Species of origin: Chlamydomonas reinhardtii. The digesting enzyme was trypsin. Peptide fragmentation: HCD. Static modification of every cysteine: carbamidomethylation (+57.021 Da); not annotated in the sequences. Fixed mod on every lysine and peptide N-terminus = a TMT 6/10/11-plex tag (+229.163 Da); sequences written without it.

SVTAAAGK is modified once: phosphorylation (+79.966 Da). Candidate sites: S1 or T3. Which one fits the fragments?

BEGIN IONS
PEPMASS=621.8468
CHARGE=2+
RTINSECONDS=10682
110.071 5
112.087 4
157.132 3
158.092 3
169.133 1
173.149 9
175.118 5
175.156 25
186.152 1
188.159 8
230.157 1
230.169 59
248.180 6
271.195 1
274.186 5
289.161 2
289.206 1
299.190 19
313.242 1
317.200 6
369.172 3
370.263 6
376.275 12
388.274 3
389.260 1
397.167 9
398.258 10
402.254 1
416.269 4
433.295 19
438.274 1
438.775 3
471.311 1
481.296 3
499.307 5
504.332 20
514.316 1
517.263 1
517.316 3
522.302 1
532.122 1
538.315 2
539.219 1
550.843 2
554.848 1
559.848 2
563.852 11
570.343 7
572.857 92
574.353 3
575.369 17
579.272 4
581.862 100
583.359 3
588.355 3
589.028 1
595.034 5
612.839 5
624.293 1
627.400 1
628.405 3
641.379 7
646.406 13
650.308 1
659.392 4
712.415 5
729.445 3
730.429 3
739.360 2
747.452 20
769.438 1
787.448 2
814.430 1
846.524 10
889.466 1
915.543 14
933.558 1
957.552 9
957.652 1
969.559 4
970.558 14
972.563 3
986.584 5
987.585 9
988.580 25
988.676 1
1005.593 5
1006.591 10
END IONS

site: S1 | peptide: S[Phospho]VTAAAGK. Compatible with b1 at 397.167, y6 at 747.452 and y7 at 846.524: S1. Not compatible: T3.

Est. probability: 0.99
Labelled peaks: 230.169 (intact tag); 369.172 (a1); 376.275 (y1); 397.167 (b1); 398.258 (b2-H3PO4); 416.269 (y2-NH3); 433.295 (y2); 499.307 (b3-H3PO4); 504.332 (y3); 570.343 (b4-H3PO4); 572.857 (p-H3PO4++); 575.369 (y4); 579.272 (b3-H2O); 612.839 (p-H2O++); 641.379 (b5-H3PO4); 646.406 (y5); 650.308 (b4-H2O); 712.415 (b6-H3PO4); 729.445 (y6-H2O); 730.429 (y6-NH3); 739.360 (b5); 747.452 (y6); 769.438 (b7-H3PO4); 846.524 (y7)